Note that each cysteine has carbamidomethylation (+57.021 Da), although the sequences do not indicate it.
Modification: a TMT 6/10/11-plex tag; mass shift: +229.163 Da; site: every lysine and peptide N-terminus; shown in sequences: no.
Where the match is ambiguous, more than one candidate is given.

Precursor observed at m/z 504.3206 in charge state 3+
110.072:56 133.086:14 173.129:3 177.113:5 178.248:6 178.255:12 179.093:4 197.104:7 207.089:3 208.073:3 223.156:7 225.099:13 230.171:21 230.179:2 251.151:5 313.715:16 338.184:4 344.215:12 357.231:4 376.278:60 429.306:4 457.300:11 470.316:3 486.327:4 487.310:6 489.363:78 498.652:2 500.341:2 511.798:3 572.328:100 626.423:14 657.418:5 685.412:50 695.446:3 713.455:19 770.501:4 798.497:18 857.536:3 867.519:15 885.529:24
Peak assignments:
* 376.278 = y1
* 489.363 = y2
* 626.423 = y3
* 313.715 = y3++
* 713.455 = y4
* 357.231 = y4++
* 470.316 = y6++
* 344.215 = b1
* 457.300 = b2
* 572.328 = b3
* 685.412 = b4
* 798.497 = b5
* 885.529 = b6
* 511.798 = b7++
* 695.446 = y4-H2O
* 867.519 = b6-H2O
* 429.306 = a2
* 657.418 = a4
* 770.501 = a5
* 857.536 = a6
* 197.104 = SH-CO internal
* 207.089 = SH-H2O internal
* 223.156 = HL-CO internal
* 225.099 = SH internal
* 251.151 = HL internal
* 338.184 = LSH internal
* 110.072 = imm H
* 230.171 = tag ion
Proposed sequence: NLDLLSHLK
How sure: 99%
Could also be: none close
Molecular formula: C63[13C]8H121N15[15N]2O18 | Error: +7.6 ppm | Backbone bonds with an ion: 8 of 8 | From protein: Nitrite and sulphite reductase 4Fe-4S region (Dhaf_2763, B8FX69) | Protein positions: 36-44 | Neutral mass: 1509.940 Da | Order not fixed by the main ion series: none

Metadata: The biological source of the sample is Desulfitobacterium hafniense DCB-2. Conditions of this sample: strain: DCB-2; material: cells; extract: OFF-Gel peptide fraction; fraction: 09. Cleavage enzyme: trypsin. Recorded with HCD fragmentation (instrument: Orbitrap Fusion Lumos).